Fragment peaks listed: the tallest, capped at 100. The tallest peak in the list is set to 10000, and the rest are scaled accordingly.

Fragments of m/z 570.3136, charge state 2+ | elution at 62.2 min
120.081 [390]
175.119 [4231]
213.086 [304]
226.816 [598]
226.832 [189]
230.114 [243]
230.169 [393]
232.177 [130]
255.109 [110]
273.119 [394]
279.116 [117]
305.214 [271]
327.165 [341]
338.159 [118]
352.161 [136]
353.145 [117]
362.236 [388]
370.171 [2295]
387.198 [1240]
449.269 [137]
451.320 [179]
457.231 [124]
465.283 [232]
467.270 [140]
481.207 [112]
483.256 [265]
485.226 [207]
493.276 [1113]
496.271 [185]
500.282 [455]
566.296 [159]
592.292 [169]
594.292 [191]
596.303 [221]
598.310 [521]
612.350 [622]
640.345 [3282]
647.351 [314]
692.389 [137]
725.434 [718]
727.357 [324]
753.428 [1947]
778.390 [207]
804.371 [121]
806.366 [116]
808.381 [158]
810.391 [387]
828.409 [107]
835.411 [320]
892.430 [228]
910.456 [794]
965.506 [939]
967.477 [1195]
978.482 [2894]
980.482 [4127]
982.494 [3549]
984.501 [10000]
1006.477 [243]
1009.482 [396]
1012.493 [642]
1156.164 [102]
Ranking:
  [TMTpro]-GMFLPDR | 99%
PTMs: a TMTpro tag on the N-terminus | Molecular formula: C45[13C]7H83N11[15N]2O13S | Calculated monoisotopic mass: 1138.6130 Da | Intensity explained: 38% | Bond coverage: 5 of 6 | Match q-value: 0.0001 | Residues whose order the peaks leave open: P5-D6
Ions assigned: 175.119 = y1 | 640.345 = b3 | 370.171 = y3-NH3 | 753.428 = b4 | 387.198 = y3 | 493.276 = b2 | 965.506 = b6 | 725.434 = a4 | 612.350 = a3 | 500.282 = y4 | 273.119 = y2-NH3 | 120.081 = F immonium | 362.236 = b1 | 647.351 = y5 | 305.214 = cleaved tag | 483.256 = y4-NH3 | 465.283 = a2 | 778.390 = y6

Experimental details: Digestion was done with trypsin. Instrument for these spectra: Orbitrap Fusion Lumos.